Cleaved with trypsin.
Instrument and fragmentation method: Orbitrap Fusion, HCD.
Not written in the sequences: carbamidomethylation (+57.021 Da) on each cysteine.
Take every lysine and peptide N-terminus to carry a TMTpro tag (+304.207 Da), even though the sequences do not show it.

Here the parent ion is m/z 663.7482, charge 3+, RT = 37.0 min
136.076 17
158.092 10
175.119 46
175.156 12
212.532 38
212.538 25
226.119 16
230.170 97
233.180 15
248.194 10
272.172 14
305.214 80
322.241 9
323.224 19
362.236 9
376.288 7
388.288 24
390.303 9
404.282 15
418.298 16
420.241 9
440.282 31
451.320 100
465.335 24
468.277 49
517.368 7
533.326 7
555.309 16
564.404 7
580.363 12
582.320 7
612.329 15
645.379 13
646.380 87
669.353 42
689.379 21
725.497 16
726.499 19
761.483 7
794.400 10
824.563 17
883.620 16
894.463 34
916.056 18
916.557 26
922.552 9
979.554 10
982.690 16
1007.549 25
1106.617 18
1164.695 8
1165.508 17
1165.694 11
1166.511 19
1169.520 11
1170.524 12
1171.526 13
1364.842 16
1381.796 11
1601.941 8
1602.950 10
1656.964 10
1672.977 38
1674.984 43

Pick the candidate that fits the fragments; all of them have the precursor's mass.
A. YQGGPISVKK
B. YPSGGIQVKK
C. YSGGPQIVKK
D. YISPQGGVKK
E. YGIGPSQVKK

Candidate C. Matched b and y ion counts: 7 for A, 7 for B, 11 for C, 7 for D and 7 for E.

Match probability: 0.99
Fragment ions: 136.076 -> immonium Y; 305.214 -> tag ion; 440.282 -> a(1); 451.320 -> y(1); 468.277 -> b(1); 555.309 -> b(2); 612.329 -> b(3); 669.353 -> b(4); 761.483 -> y(9)(2+); 883.620 -> y(2); 894.463 -> b(6); 979.554 -> a(7); 982.690 -> y(3); 1007.549 -> b(7); 1106.617 -> b(8)